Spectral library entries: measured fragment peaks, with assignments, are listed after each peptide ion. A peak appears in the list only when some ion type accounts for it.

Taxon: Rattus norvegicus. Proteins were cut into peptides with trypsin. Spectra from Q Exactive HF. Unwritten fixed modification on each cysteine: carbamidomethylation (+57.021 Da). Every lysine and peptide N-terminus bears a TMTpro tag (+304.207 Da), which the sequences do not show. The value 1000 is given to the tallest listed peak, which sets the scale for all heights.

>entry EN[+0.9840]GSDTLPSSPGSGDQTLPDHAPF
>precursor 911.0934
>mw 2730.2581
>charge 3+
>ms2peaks
[110.071,175] imm H, [157.097,65] PS-28 internal, [167.081,161] PS-18 internal, [185.092,69] PS internal
[209.103,66] HA internal, [254.114,215] PSS-18 internal, [263.139,391] y2, [272.124,63] PSS internal
[350.146,123] PDH internal, [414.162,94] PGSGD internal, [421.183,320] PDHA internal, [434.257,105] b1
[549.284,193] b2, [606.306,142] b3, [675.325,74] b4-18, [683.316,314] y6
[693.338,193] b4, [790.354,59] b5-18, [796.399,63] y7, [808.365,695] b5
[881.417,105] a6, [891.402,683] b6-18, [909.412,1000] b6, [994.503,242] a7
[1004.487,304] b7-18, [1022.497,910] b7, [1275.603,79] b10-18, [1293.612,73] b10
[1341.608,60] y13, [1438.661,362] y14, [1709.776,169] y17
Assignment confidence: 0.99